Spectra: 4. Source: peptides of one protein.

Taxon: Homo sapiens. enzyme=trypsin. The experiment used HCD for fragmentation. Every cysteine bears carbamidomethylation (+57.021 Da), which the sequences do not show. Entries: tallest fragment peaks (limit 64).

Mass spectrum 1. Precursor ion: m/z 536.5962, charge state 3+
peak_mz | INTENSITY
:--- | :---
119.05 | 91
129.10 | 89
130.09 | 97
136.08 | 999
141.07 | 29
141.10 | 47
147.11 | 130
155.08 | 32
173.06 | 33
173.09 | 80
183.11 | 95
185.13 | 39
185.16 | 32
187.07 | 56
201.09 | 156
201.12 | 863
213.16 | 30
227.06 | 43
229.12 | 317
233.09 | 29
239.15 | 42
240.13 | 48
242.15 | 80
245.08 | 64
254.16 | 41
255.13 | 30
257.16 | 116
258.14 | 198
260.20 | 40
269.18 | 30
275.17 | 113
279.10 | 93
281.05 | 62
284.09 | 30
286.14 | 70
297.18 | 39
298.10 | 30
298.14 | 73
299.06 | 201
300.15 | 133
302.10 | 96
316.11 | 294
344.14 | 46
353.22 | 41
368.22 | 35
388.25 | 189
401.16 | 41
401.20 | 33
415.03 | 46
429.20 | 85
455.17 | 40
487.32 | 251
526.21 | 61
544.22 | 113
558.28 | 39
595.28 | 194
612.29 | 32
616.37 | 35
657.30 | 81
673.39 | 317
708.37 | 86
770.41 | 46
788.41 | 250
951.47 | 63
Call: DLAEDLYDGQ[+0.9840]VLQK (0.99)
Interpreted peaks: 129.10 is y1-H2O | 130.09 is y1-NH3 | 136.08 is immonium Y | 147.11 is y1 | 173.06 is internal-DG | 173.09 is internal-AE-CO | 185.13 is internal-LA | 185.16 is internal-VL-CO | 187.07 is internal-GQ[+0.9840] | 201.09 is internal-AE | 201.12 is a2 | 213.16 is internal-VL | 227.06 is internal-ED-H2O | 229.12 is b2 | 242.15 is internal-LQ | 245.08 is internal-ED | 257.16 is y2-H2O | 258.14 is y2-NH3 | 275.17 is y2 | 279.10 is internal-YD | 286.14 is internal-GQ[+0.9840]V | 298.10 is internal-AED-H2O | 300.15 is b3 | 302.10 is internal-DGQ[+0.9840] | 316.11 is internal-AED | 388.25 is y3 | 401.20 is a4 | 429.20 is b4 | 487.32 is y4 | 526.21 is b5-H2O | 544.22 is b5 | 616.37 is y5 | 657.30 is b6 | 673.39 is y6 | 770.41 is y7-H2O | 788.41 is y7 | 951.47 is y8

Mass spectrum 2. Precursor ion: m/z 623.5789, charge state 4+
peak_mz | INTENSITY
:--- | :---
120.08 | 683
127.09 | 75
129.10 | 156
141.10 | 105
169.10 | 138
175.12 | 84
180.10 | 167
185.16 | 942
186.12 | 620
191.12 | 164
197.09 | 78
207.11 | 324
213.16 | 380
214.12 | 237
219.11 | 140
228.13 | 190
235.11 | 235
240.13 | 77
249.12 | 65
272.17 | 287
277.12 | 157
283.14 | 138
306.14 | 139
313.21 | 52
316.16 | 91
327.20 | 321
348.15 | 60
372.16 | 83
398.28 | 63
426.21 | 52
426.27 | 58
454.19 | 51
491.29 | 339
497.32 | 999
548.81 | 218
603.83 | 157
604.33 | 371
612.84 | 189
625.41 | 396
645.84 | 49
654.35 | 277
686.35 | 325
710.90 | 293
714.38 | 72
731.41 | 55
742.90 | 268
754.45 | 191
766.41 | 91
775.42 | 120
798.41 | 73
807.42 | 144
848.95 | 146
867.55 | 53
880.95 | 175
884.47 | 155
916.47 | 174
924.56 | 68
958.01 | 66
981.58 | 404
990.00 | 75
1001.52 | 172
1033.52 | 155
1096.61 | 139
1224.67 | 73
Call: VLNVSFAFELM[+15.9949]QDGGLEKPKPR (0.99)
Interpreted peaks: 120.08 is immonium F | 175.12 is y1 | 185.16 is a2 | 186.12 is internal-NV-CO | 191.12 is internal-FA-CO | 207.11 is internal-SF-CO | 213.16 is b2 | 214.12 is internal-NV | 219.11 is internal-FA | 228.13 is internal-LN | 235.11 is internal-SF | 249.12 is internal-FE-CO | 272.17 is y2 | 277.12 is internal-FE | 306.14 is internal-SFA | 313.21 is y5^2 | 327.20 is b3 | 348.15 is internal-AFE | 398.28 is a4 | 426.27 is b4 | 491.29 is y9^2 | 497.32 is y4 | 548.81 is y10^2 | 603.83 is y11-H2O^2 | 604.33 is y11-NH3^2 | 612.84 is y11^2 | 625.41 is y5 | 654.35 is y12-CH4SO^2 | 686.35 is y12^2 | 710.90 is y13-CH4SO^2 | 714.38 is b7-NH3 | 731.41 is b7 | 742.90 is y13^2 | 754.45 is y6 | 775.42 is y14-CH4SO^2 | 798.41 is y14-H2O^2 | 807.42 is y14^2 | 848.95 is y15-CH4SO^2 | 880.95 is y15^2 | 884.47 is y16-CH4SO^2 | 916.47 is y16^2 | 924.56 is y8 | 958.01 is y17-CH4SO^2 | 981.58 is y9 | 990.00 is y17^2 | 1001.52 is y18-CH4SO^2 | 1033.52 is y18^2 | 1096.61 is y10 | 1224.67 is y11

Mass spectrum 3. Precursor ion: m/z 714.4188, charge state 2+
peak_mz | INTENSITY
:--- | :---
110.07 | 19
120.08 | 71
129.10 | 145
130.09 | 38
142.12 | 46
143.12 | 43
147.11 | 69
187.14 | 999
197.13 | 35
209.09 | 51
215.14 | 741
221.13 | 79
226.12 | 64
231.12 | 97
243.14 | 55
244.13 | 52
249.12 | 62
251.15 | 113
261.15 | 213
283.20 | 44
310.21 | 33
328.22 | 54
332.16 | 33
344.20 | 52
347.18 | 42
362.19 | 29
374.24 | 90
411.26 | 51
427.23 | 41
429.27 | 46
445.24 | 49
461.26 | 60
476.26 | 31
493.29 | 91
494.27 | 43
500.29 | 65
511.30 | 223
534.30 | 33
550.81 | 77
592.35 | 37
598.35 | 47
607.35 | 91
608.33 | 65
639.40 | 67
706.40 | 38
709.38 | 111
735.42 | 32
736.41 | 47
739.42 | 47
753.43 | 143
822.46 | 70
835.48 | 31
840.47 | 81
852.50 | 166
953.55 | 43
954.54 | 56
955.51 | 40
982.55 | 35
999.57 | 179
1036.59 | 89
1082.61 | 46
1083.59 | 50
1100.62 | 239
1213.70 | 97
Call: TLITFVNKHLNK (0.99)
Interpreted peaks: 110.07 is immonium H | 120.08 is immonium F | 129.10 is y1-H2O | 130.09 is y1-NH3 | 147.11 is y1 | 187.14 is a2 | 197.13 is b2-H2O | 215.14 is b2 | 221.13 is internal-TF-CO | 243.14 is y2-H2O | 244.13 is y2-NH3 | 249.12 is internal-TF | 251.15 is internal-HL | 261.15 is y2 | 310.21 is b3-H2O | 328.22 is b3 | 374.24 is y3 | 411.26 is b4-H2O | 429.27 is b4 | 493.29 is y4-H2O | 494.27 is y4-NH3 | 500.29 is y8^2 | 511.30 is y4 | 550.81 is y9^2 | 598.35 is y10-H2O^2 | 607.35 is y10^2 | 639.40 is y5 | 736.41 is y6-NH3 | 753.43 is y6 | 835.48 is y7-NH3 | 852.50 is y7 | 982.55 is y8-NH3 | 999.57 is y8 | 1036.59 is b9-H2O | 1082.61 is y9-H2O | 1083.59 is y9-NH3 | 1100.62 is y9 | 1213.70 is y10

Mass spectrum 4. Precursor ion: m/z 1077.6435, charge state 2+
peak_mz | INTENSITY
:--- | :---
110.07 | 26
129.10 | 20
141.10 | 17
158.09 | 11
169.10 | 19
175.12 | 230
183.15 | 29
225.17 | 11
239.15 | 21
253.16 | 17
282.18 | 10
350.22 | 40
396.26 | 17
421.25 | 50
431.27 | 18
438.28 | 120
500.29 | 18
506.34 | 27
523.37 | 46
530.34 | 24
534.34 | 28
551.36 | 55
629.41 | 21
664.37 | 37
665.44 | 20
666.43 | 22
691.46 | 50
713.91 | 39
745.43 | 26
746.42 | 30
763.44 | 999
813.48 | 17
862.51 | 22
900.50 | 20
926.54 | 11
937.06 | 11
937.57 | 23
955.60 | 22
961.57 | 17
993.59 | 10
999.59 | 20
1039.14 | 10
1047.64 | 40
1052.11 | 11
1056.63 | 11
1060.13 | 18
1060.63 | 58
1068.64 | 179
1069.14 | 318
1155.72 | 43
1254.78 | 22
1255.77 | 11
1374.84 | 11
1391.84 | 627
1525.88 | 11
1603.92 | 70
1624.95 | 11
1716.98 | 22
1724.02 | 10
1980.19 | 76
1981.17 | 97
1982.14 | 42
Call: APIRLPDHVSIQVVVVQKR (0.99)
Interpreted peaks: 110.07 is immonium H | 141.10 is a2 | 158.09 is y1-NH3 | 169.10 is b2 | 175.12 is y1 | 282.18 is b3 | 421.25 is b4-NH3 | 431.27 is y3 | 438.28 is b4 | 500.29 is b9^2 | 523.37 is a5 | 530.34 is y4 | 534.34 is b5-NH3 | 551.36 is b5 | 629.41 is y5 | 664.37 is b12^2 | 713.91 is b13^2 | 745.43 is b7-H2O | 746.42 is b7-NH3 | 763.44 is b7 | 862.51 is b16^2 | 900.50 is b8 | 926.54 is b17^2 | 937.06 is y16^2 | 937.57 is y16^2 13C | 955.60 is y8 | 993.59 is y17^2 | 1068.64 is parent-H2O^2 | 1069.14 is parent-NH3^2 | 1155.72 is y10 | 1254.78 is y11 | 1391.84 is y12 | 1525.88 is b14 | 1603.92 is y14 | 1624.95 is b15 | 1724.02 is b16

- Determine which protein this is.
  Alpha-parvin (PARVA, Q9NVD7).

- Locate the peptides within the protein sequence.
  DLAEDLYDGQVLQK (118-131), APIRLPDHVSIQVVVVQKR (203-221), TLITFVNKHLNK (267-278), VLNVSFAFELMQDGGLEKPKPR (324-345).

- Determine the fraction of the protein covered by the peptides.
  They account for 67 of the protein's 372 residues (18%).